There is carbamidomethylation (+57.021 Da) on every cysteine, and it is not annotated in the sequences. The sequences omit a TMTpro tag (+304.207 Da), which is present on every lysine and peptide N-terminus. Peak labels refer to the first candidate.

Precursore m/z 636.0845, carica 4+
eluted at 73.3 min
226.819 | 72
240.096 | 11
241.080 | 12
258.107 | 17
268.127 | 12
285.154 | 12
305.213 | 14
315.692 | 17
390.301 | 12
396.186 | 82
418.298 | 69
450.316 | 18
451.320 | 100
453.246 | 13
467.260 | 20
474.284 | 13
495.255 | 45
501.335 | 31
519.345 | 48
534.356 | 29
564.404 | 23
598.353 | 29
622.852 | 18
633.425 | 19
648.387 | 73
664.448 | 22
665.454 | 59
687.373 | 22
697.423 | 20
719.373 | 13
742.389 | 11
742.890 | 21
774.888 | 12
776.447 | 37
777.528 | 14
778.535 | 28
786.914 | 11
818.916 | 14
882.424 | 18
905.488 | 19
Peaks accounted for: 451.320 y1, 648.387 b3, 418.298 b1, 519.345 b2, 776.447 b4, 501.335 b2-H2O, 534.356 y2-CH4SO, 598.353 y2, 687.373 y9-CH4SO++, 697.423 y3, 905.488 b5, 633.425 y3-CH4SO, 258.107 internal EQ, 305.213 tag ion, 818.916 y11++, 474.284 y5++, 719.373 y9++, 390.301 a1, 774.888 y10-NH3++, 240.096 internal EQ-H2O
Likeliest peptide: ITEQEAQEM[+15.9949]VDHLVM[+15.9949]K
Probability correct: 99%
Chemical formula: C96[13C]14H183N23[15N]4O36S2; Share of listed intensity explained: 53%; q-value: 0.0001; Precursor neutral mass: 2540.309 Da

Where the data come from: Enzyme used for proteolysis: trypsin. The spectra were recorded on Orbitrap Fusion Lumos.